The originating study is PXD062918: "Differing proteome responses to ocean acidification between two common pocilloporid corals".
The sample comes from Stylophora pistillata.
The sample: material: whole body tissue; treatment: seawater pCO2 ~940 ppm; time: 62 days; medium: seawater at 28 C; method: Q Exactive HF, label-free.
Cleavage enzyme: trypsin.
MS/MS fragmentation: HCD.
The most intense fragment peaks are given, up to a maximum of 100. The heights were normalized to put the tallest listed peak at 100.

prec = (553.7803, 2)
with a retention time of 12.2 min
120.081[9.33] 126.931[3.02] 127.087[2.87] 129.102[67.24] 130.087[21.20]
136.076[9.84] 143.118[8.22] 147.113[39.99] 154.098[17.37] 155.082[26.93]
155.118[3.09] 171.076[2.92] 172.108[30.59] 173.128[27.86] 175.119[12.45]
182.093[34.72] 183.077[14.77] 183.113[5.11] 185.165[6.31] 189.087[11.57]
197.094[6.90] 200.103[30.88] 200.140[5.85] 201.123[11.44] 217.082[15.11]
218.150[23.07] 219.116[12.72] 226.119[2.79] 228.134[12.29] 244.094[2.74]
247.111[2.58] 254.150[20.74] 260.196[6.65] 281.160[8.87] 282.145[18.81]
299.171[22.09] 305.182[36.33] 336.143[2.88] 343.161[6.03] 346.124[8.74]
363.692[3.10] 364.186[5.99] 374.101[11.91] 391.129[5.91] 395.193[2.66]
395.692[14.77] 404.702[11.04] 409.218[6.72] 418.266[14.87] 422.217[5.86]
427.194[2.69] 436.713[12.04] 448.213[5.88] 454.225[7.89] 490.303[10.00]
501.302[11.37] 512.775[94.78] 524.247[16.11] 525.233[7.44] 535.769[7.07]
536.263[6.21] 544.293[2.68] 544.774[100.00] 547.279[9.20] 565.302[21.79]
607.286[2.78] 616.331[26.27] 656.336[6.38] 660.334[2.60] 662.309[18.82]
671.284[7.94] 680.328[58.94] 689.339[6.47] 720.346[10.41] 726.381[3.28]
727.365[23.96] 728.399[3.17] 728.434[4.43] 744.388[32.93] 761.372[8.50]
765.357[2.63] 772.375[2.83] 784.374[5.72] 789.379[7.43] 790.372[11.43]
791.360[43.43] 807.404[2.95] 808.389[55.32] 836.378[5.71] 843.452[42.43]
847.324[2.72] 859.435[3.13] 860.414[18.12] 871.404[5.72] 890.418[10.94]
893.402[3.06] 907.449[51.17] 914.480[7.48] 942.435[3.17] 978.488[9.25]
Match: QAVQDM(ox)LSAK, 99%
Modified residues: oxidation on M6; Explained intensity: 61%; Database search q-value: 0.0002; From protein: inositol-1,4-bisphosphate 1-phosphatase (Inpp1, A0A2B4SXG0); Position in protein: 430-439; Taxon: Stylophora pistillata; Order taken from the database: none
Peak identities:
m/z 147.113: y1
m/z 218.150: y2
m/z 305.182: y3
m/z 418.266: y4
m/z 565.302: y5
m/z 680.328: y6
m/z 808.389: y7
m/z 907.449: y8
m/z 978.488: y9
m/z 200.103: b2
m/z 299.171: b3
m/z 129.102: y1-H2O
m/z 130.087: y1-NH3
m/z 200.140: y2-H2O
m/z 201.123: y2-NH3
m/z 501.302: y5-CH4SO
m/z 616.331: y6-CH4SO
m/z 744.388: y7-CH4SO
m/z 790.372: y7-H2O
m/z 791.360: y7-NH3
m/z 395.692: y7-H2O++
m/z 843.452: y8-CH4SO
m/z 182.093: b2-H2O
m/z 183.077: b2-NH3
m/z 281.160: b3-H2O
m/z 282.145: b3-NH3
m/z 409.218: b4-H2O
m/z 524.247: b5-H2O
m/z 525.233: b5-NH3
m/z 671.284: b6-H2O
m/z 871.404: b8-H2O
m/z 942.435: b9-H2O
m/z 172.108: a2
m/z 544.774: precursor-H2O++
m/z 228.134: int(VQ)
m/z 244.094: int(QD)
m/z 343.161: int(VQD)
m/z 391.129: int(QDM(ox))